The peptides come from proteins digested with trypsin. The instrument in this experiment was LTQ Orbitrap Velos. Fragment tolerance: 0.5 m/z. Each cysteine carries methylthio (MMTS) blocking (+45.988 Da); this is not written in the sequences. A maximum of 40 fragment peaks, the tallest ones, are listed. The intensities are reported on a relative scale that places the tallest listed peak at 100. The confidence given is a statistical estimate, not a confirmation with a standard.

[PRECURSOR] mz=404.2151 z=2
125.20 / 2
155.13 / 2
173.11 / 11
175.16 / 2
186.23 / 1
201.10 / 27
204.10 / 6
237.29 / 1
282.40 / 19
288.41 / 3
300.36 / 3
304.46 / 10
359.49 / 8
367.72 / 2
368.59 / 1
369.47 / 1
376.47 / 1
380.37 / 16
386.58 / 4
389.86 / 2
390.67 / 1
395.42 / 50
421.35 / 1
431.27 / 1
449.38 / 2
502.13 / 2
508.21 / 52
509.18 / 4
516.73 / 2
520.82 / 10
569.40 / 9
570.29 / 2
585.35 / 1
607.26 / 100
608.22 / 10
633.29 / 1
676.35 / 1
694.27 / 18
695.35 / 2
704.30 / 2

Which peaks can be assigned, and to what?
ion	m/z
y2	288.41
y3	359.49
y4	508.21
y5	607.26
y5^2	304.46
y6	694.27
b2	201.10
b3	300.36
b4	449.38
b3-H2O	282.40
b5-H2O	502.13
a2	173.11
parent-H2O^2	395.42
y4 M+1	509.18
y5 M+1	608.22
y6 M+1	695.35

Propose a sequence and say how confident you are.
#1 LSVCALR [99%]